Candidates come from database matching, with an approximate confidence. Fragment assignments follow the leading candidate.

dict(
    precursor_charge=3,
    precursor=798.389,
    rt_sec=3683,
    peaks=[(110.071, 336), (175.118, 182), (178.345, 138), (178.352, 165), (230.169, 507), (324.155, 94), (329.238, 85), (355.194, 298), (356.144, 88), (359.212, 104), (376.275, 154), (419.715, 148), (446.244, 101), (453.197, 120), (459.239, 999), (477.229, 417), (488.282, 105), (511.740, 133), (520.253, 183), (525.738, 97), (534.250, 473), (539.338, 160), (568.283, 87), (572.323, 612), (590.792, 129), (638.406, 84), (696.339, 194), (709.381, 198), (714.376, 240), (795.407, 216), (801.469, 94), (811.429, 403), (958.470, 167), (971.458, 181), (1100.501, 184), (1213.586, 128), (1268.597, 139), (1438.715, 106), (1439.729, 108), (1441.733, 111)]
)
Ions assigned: 175.118 y1, 488.282 y4, 714.376 y6, 811.429 y7, 971.458 y8, 1100.501 y9, 1213.586 y10, 459.239 b2, 572.323 b3, 709.381 b4, 355.194 b4^2, 419.715 b5^2, 477.229 b6^2, 534.250 b7^2, 590.792 b8^2, 525.738 b7-NH3^2, 324.155 internal PPE, 356.144 internal PEE, 453.197 internal PPEE, 110.071 Imm-H, 230.169 tag ion
Putative peptide: (tmt)-NDIHEDNLLEC(cam)PPEELAR
Chance of being right: 99%
Modified residues: a TMT 6/10/11-plex tag on the N-terminus and carbamidomethylation on C11 | Chemical formula: C98[13C]4H162N27[15N]O36S | Cleavages seen: 13 of 17 | Neutral mass: 2392.145 Da | Residues the ladder does not order: N1-D2, P13-E14, E15-A17
Apparently also in the isolation window: (tmt)-ESYSVYVYK(tmt) [z=2] - 376.275 y1, 446.244 b2, 539.338 y2, 638.406 y3, 696.339 b4, 795.407 b5, 801.469 y4, 958.470 b6

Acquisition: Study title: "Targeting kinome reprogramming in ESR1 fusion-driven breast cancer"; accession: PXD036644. Species listed for the study: Homo sapiens and Mus musculus. Sample conditions: material: patient-derived xenograft tumor; clinical group: ER-positive breast cancer; fraction: 04. Digestion enzyme: trypsin. Acquired on LTQ Orbitrap with HCD.